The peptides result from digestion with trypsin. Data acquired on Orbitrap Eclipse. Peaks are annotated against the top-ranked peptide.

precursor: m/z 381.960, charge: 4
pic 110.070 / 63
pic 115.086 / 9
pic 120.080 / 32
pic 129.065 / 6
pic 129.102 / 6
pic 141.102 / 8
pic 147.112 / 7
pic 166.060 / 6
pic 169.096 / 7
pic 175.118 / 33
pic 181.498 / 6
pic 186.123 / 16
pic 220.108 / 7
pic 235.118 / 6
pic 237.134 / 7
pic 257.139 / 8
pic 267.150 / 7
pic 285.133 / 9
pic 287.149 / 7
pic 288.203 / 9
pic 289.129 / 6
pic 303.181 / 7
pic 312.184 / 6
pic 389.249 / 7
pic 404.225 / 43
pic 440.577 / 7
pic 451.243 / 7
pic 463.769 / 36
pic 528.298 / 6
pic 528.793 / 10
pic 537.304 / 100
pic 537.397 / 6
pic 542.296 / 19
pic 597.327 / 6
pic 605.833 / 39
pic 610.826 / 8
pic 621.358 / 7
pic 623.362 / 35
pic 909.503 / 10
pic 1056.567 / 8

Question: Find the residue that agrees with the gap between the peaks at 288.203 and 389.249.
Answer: Here the gap is 101.046, a match for threonine (T) with its residue mass of 101.048.

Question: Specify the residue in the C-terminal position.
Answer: R (arginine).

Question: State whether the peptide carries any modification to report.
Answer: Negative.

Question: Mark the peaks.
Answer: {"y1": 175.12, "y2": 288.20, "y3": 389.25, "y5": 623.36, "y5++": 312.18, "y7++": 463.77, "y8++": 537.30, "y9++": 605.83, "y9+++": 404.23, "y3-H2O++": 186.12, "y5-H2O++": 303.18, "y7-NH3": 909.50, "y8-NH3": 1056.57, "y8-H2O++": 528.30, "y8-NH3++": 528.79, "internal-PH": 235.12, "internal-VH": 237.13, "internal-HF-CO": 257.14, "internal-HF": 285.13, "internal-FFR": 451.24, "immonium H": 110.07, "immonium F": 120.08}

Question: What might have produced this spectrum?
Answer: TNVHFFRPHTLR
Conf.: 0.99